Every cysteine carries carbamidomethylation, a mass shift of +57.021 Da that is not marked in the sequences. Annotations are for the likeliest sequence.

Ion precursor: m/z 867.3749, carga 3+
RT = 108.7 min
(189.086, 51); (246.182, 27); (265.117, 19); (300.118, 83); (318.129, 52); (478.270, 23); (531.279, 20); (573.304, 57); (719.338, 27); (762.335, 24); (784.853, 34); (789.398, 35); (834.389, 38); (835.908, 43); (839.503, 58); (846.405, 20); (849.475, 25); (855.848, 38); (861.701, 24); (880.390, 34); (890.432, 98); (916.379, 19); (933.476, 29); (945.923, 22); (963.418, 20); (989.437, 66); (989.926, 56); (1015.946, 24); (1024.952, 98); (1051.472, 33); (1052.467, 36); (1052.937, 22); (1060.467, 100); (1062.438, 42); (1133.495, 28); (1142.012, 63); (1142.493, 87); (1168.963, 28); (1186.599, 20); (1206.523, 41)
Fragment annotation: 189.086 (b2), 246.182 (y2), 300.118 (b3-H2O), 318.129 (b3), 478.270 (y4), 719.338 (y6-NH3), 861.701 (p-NH3+++), 880.390 (y16++), 890.432 (y8), 945.923 (y17++), 989.437 (y18++), 1015.946 (y19-H2O++), 1024.952 (y19++), 1051.472 (y20-H2O++), 1060.467 (y20++), 1133.495 (y21-NH3++), 1142.012 (y21++), 1206.523 (y22++)
Best hit: TSEYAASMGGSQIFLEPGEEMTVK with a calcium ion in place of two protons (+37.947 Da); the site is not settled (prob. 40%)

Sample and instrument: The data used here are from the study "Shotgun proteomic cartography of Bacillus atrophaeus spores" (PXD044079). Sample: Bacillus atrophaeus ATCC 9372. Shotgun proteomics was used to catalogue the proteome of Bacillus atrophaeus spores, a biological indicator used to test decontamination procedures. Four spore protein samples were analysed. Conditions of this sample: strain: ATCC 9372; material: spores; extract: SDS-PAGE single band, trypsin digest. enzyme=trypsin. Recorded on Q Exactive HF.